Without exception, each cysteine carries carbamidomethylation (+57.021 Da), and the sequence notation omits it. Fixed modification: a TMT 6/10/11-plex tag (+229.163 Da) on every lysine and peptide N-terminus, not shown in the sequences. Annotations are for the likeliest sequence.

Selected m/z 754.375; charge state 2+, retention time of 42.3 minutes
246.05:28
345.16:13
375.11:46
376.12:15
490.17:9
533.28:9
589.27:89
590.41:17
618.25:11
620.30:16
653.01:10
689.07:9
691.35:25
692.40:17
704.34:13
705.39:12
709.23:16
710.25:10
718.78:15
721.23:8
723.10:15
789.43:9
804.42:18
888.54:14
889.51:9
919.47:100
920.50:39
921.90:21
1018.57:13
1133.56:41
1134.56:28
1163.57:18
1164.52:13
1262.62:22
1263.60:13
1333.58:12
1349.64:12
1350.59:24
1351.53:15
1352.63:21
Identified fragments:
y_2+ 246.05
b_1+ 345.16
y_3+ 375.11
y_3+ 13C 376.12
y_4+ 490.17
b_3+ 533.28
y_5+ 589.27
y_5+ 13C 590.41
b_4+ 620.30
b_5+ 691.35
y_6+ 704.34
b_6+ 804.42
y_8+ 888.54
y_8+ 13C 889.51
b_7+ 919.47
b_7+ 13C 920.50
b_8+ 1018.57
b_9+ 1133.56
b_9+ 13C 1134.56
y_11+ 1163.57
y_11+ 13C 1164.52
b_10+ 1262.62
b_10+ 13C 1263.60
b_11+ 1333.58
Proposed peptides:
1. DTSSALDVDEAR	99%
Mods: only the fixed ones
Elemental formula: C58[13C]4H103N16[15N]O26
Theoretical neutral mass: 1506.7365 Da
Matched intensity: 73%
Cleavages seen: 10 of 11
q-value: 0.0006
From protein: Uncharacterized protein (PECAL_5P24050, A0A8J2SV68)
Organism: Pelagomonas calceolata

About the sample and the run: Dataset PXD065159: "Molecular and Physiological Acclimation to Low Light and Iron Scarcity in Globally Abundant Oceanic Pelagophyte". Origin (species): Pelagomonas calceolata. Cell pellets lysed, proteins reduced, alkylated, trypsin digested, C18 desalted, TMT10plex labelled with pooled reference channels, five sets fractionated by high-pH C18 and analysed on an LTQ Orbitrap Velos. Sample details: strain: CCMP1756; material: cells; medium: Aquil synthetic seawater; mixed conditions: iron replete, deplete and resupply at high and low light, day and night, plus pooled reference; fraction: 4. Digest: trypsin. The instrument in this experiment was LTQ Orbitrap Velos; ions were fragmented by CID. Low-resolution MS/MS; allow 0.5 m/z on fragment masses.